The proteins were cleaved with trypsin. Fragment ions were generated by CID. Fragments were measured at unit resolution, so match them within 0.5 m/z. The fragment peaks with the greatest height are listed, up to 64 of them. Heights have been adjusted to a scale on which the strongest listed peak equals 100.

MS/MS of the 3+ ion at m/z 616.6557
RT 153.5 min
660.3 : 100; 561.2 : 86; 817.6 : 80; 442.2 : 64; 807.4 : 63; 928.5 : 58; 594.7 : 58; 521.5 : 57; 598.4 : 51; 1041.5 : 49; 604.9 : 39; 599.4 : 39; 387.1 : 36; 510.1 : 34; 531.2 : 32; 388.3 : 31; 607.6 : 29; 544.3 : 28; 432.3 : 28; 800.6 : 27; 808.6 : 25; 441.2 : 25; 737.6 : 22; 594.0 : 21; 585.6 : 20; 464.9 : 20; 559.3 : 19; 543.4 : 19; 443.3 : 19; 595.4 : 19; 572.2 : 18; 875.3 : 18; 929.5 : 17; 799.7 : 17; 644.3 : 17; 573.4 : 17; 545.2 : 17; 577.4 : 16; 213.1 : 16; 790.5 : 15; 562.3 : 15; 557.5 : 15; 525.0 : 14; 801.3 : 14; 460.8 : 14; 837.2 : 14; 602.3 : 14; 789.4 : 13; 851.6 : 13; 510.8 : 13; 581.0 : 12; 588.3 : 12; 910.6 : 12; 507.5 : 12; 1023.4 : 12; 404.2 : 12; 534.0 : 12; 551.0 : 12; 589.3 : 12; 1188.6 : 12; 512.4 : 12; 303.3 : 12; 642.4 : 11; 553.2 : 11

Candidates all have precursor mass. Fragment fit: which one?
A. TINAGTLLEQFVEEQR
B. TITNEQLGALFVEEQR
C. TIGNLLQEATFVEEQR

Option B, TITNEQLGALFVEEQR.

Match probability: 99%
Peak annotations:
y2 303.3
y6^2 404.2
y3 432.3
y7^2 460.8
b9^2 464.9
b10-H2O^2 512.4
b10^2 521.5
y9^2 525.0
y4-NH3 544.3
b5 559.3
y4 561.2
y4+i 562.3
b11^2 594.7
b12^2 644.3
y5 660.3
y6-H2O 789.4
y6-NH3 790.5
b7 800.6
y6 807.4
y6+i 808.6
y14^2 817.6
b9 928.5
b9+i 929.5
b10 1041.5
b11 1188.6